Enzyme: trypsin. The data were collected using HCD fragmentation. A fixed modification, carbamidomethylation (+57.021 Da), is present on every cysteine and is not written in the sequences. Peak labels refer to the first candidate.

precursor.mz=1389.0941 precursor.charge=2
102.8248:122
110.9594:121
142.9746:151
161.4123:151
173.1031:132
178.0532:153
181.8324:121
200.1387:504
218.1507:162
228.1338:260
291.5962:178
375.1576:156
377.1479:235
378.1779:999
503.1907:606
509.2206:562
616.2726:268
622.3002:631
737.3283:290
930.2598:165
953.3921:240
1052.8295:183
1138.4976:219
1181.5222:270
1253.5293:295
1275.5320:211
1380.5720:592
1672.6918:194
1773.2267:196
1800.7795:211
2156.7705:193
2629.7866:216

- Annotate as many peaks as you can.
  218.1507	y2 +AK
378.1779	y3 +C
509.2206	y4 +M
622.3002	y5 +I
737.3283	y6 +D
953.3921	y8 +TD
1181.5222	y10 +DI
1275.5320	y21²⁺
228.1338	b2 +NI
503.1907	b4 +CD
616.2726	b5 +I
1253.5293	b10
200.1387	a2
1380.5720	prec-NH3²⁺

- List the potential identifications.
  NICDISCDKFLDDDITDDIMCAK
Conf.: high, 99%

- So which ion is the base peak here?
  Ion y3 is the peak at m/z 378.1779: the last 3 residues (CAK), charge 1+.